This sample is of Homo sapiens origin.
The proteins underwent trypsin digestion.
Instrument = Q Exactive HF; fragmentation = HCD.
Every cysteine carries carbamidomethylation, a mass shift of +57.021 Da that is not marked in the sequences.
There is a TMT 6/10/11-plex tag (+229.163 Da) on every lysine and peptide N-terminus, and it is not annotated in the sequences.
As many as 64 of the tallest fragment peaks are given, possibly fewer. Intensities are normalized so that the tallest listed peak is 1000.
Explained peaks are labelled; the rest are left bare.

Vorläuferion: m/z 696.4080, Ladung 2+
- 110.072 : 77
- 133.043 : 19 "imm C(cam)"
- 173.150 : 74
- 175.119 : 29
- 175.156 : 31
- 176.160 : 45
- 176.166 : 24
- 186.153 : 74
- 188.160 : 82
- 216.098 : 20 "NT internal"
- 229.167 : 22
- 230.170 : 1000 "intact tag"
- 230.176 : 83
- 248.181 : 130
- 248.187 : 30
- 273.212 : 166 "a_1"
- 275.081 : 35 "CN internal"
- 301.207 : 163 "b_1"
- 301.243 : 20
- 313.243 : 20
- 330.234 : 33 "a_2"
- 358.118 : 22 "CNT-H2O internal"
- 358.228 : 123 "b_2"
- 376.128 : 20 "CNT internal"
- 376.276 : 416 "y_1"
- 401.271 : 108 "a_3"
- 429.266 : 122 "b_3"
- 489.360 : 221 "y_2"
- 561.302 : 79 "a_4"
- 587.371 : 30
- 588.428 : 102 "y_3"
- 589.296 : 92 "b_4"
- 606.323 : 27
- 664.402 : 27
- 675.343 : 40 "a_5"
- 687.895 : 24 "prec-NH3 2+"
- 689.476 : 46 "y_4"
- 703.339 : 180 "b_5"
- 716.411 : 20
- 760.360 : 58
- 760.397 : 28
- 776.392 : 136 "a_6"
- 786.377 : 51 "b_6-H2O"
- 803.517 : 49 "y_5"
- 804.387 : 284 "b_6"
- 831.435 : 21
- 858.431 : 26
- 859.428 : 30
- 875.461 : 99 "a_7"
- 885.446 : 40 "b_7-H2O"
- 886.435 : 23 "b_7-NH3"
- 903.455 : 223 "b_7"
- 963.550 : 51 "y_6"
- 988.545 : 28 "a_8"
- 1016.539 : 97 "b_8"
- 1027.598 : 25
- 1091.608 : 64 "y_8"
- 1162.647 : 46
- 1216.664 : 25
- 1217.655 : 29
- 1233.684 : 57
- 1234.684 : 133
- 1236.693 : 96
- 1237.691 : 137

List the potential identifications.
AGACNTVIK - firm, 99%

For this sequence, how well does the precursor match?
Error in ppm: +0.5 (calculated m/z 696.4077).

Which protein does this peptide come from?
Sarcoplasmic/endoplasmic reticulum calcium ATPase 3 (ATP2A3, Q93084), residues 468 to 476.